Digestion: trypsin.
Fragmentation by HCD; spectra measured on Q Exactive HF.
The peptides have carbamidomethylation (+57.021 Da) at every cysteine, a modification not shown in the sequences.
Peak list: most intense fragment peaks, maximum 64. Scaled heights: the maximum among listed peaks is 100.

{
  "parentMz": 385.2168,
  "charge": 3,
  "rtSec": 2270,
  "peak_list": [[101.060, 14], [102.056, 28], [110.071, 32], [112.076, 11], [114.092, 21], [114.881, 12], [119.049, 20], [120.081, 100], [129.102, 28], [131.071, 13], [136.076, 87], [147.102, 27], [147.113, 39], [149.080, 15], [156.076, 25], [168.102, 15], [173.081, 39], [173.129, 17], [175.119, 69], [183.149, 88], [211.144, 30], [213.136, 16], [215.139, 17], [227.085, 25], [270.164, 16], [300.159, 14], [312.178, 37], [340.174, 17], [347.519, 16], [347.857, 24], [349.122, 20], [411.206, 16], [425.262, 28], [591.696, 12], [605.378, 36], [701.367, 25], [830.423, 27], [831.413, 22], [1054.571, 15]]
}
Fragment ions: y1 +R 175.119; y2 +H 312.178; y3 +L 425.262; y3^2 213.136; y5 +FE 701.367; y6 +E 830.423; y8^3 +PI 347.519; b2 +LP 211.144; a2 183.149; Imm-E 102.056; Imm-H 110.071; Imm-F 120.081
Top hit: LPIEFELHR, 0.99
Formula: C54H84N14O14 | Precursor mass error: -0.5 ppm | Explained intensity: 45% | Bond coverage: 7 of 8 | Neutral mass: 1152.629 Da | Residues whose order the peaks leave open: F5-E6